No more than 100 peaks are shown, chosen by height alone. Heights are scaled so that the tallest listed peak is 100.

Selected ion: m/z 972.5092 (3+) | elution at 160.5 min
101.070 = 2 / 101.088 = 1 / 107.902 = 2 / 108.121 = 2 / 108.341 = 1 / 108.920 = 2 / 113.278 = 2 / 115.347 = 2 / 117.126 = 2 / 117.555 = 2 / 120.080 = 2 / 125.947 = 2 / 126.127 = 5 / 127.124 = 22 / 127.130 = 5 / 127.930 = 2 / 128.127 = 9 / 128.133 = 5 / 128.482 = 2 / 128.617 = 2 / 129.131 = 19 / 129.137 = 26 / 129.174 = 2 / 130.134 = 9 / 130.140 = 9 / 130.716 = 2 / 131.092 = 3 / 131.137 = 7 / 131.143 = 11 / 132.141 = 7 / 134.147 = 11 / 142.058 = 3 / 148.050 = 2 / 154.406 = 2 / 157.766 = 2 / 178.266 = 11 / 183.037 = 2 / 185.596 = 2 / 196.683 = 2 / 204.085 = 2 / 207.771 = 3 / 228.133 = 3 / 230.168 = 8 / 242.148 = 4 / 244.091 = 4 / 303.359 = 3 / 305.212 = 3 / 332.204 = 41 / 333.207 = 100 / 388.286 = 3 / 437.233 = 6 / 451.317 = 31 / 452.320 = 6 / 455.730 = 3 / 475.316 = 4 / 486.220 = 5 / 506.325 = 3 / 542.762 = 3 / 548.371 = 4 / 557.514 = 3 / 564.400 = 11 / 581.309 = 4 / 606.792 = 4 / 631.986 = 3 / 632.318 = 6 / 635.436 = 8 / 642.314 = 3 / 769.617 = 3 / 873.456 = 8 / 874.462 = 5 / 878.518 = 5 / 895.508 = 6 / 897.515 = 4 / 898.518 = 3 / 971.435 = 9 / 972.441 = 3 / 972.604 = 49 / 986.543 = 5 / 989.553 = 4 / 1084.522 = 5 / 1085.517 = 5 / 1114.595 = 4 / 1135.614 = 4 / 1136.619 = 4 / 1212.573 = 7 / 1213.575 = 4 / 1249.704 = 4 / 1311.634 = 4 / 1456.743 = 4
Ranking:
1. (tmtpro)-EES(ph)LQIQVQDILEQNEALK(tmtpro) (highly likely)
Mods: a TMTpro tag on the N-terminus, phosphorylation on S3 and a TMTpro tag on K19
Precursor error: -4.4 ppm
Share of listed intensity explained: 44%
Fragment annotation:
- immonium Q, 101.070
- reporter, 126.127
- reporter, 127.124
- reporter, 127.130
- reporter, 128.127
- reporter, 128.133
- reporter, 129.131
- reporter, 129.137
- reporter, 130.134
- reporter, 130.140
- reporter, 131.137
- reporter, 131.143
- reporter, 132.141
- reporter, 134.147
- intact tag, 305.212
- y1, 451.317
- y1 13C, 452.320
- y2, 564.400
- b3-H3PO4, 632.318
- y3, 635.436
- b5-H3PO4, 873.456
- b5-H3PO4 13C, 874.462
- y5, 878.518
- b6-H3PO4, 986.543
- y6-NH3, 989.553
- b6, 1084.522
- b6 13C, 1085.517
- b7-H3PO4, 1114.595
- y7, 1135.614
- y7 13C, 1136.619
- b7, 1212.573
- b7 13C, 1213.575
- b8, 1311.634
- b10-H3PO4, 1456.743

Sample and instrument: Sample details: fraction: 7. Peptides were produced with trypsin as the protease. Fragmentation type: HCD.